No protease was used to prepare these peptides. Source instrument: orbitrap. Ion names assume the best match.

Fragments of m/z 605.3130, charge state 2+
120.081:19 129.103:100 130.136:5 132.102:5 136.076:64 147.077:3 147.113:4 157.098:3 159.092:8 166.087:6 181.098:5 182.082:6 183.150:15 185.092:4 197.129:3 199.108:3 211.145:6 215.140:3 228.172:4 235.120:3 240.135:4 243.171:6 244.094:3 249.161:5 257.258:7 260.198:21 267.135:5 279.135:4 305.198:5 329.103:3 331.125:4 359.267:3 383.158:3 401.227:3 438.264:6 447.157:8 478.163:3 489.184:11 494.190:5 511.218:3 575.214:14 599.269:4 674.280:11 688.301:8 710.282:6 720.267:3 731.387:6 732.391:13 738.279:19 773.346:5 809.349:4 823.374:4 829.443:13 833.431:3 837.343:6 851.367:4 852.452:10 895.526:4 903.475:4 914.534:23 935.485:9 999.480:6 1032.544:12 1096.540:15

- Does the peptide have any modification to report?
  Yes. Modification list: oxidation on M3.

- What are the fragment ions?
  y1 at 132.102; y2 at 260.198; y3 at 359.267; y7 at 852.452; y8 at 999.480; y9 at 1096.540; b2 at 211.145; b6 at 688.301; b7 at 851.367; y2-NH3 at 243.171; y8-CH4SO at 935.485; y9-CH4SO at 1032.544; a2 at 183.150; a7 at 823.374; int(SDQ) at 331.125; int(PM(+15.99)SD) at 447.157; int(M(+15.99)SDQ) at 478.163; int(SDQY) at 494.190; int(PM(+15.99)SDQ) at 575.214; int(PM(+15.99)SDQY) at 738.279; Y immonium at 136.076

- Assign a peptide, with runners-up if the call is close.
  * LPM(+15.99)SDQYVKL	99%

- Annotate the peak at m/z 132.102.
  m/z 132.102 is y1: the last residue (L), charge 1+.

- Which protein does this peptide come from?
  AP-3 complex subunit delta-1 (AP3D1, O14617), residues 718 to 727.

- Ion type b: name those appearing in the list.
  b2, b6 and b7.

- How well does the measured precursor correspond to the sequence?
  Referenced to the computed m/z of 605.3128, the error is +0.3 ppm.